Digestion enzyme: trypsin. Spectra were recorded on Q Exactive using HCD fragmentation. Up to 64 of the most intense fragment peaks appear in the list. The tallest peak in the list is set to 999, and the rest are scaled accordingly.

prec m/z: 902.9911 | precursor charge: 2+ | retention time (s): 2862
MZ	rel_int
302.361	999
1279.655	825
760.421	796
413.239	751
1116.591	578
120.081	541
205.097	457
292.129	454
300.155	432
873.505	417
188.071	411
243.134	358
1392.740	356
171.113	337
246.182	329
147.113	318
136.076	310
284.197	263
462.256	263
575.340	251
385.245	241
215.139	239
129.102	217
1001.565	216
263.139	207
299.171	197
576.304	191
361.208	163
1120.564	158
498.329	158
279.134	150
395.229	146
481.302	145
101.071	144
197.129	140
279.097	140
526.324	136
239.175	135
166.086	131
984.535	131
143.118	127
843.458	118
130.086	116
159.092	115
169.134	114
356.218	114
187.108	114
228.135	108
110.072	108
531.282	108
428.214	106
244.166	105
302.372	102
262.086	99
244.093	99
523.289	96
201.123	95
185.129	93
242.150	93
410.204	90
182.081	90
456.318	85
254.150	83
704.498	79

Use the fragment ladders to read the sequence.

For precursor m/z 902.9911 and charge 2+: neutral mass 1803.968 Da.

y series read C-terminus first; origin at water plus a proton (19.018):
y1 147.113: +128.095 = K
y2 246.182: +99.069 = V
y3 361.208: +115.026 = D
y4 462.256: +101.048 = T
y5 575.340: +113.084 = L/I
y7 760.421: +185.081 = a gap consistent with A + N, or G + Q
y8 873.505: +113.084 = L/I
y9 1001.565: +128.060 = Q
y10 1116.591: +115.026 = D
y11 1279.655: +163.064 = Y
y12 1392.740: +113.085 = L/I
MH+ exceeds the last y ion by 412.23, corresponding to an open gap

b-ion ladder, read starting at the N-terminus, from a single proton (1.007):
b2 171.113: +170.106 = a gap consistent with A + V, or G + L/I
b3 284.197: +113.084 = L/I
b4 413.239: +129.042 = E
b5 526.324: +113.085 = L/I

That gives (170.106 Da)LELYDQL(185.081 Da)LTDVK; these steps do not settle the rest. Mass does not tell L from I, so L stands for either.

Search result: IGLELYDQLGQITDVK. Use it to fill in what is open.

170.106 Da is IG, whose residues add up to 170.106.
185.081 Da is GQ, whose residues add up to 185.080.
Calculated mass 1803.962 Da; observed 1803.968 Da.

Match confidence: 99%
Ion assignments:
101.071,Imm-Q
129.102,y1-18
130.086,y1-17
136.076,Imm-Y
143.118,a2
147.113,y1
171.113,b2
197.129,internal IT-18
215.139,internal IT
242.150,internal QL
243.134,internal LE
244.093,internal DQ
246.182,y2
279.097,internal YD
284.197,b3
299.171,internal QLG
300.155,internal GLE
356.218,internal LEL
361.208,y3
385.245,a4
395.229,b4-18
413.239,b4
462.256,y4
498.329,a5
526.324,b5
575.340,y5
760.421,y7
873.505,y8
984.535,y9-17
1001.565,y9
1116.591,y10
1279.655,y11
1392.740,y12